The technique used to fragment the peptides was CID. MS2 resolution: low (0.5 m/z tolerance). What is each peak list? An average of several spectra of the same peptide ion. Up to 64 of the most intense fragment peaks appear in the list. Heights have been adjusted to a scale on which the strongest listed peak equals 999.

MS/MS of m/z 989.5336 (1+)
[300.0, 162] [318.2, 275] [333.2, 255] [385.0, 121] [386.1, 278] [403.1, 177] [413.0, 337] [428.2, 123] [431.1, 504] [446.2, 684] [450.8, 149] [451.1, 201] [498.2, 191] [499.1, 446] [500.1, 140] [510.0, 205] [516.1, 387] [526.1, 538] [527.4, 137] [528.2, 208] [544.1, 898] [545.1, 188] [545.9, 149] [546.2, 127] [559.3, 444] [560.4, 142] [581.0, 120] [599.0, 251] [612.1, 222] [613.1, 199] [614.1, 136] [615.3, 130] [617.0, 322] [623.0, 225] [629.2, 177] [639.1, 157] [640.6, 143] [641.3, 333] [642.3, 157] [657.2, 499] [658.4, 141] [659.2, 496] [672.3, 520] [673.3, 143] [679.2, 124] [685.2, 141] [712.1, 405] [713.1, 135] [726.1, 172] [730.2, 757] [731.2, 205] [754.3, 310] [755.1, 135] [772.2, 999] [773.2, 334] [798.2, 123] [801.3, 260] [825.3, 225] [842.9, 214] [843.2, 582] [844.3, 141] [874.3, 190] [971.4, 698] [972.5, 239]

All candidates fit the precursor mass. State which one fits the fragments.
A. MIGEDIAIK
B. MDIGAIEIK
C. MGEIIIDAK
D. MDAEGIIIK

Choose C, MGEIIIDAK.

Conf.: very high, 99%
Assigned peaks:
333.2,y3 +DAK
446.2,y4 +I
559.3,y5 +I
672.3,y6 +I
801.3,y7 +E
431.1,b4
544.1,b5 +I
657.2,b6 +I
772.2,b7 +D
843.2,b8 +A
428.2,y4-H2O
413.0,b4-H2O
526.1,b5-H2O
639.1,b6-H2O
754.3,b7-H2O
825.3,b8-H2O
403.1,a4
516.1,a5
629.2,a6
971.4,precursor-H2O
545.1,b5 M+1
560.4,y5 M+1
673.3,y6 M+1
773.2,b7 M+1
844.3,b8 M+1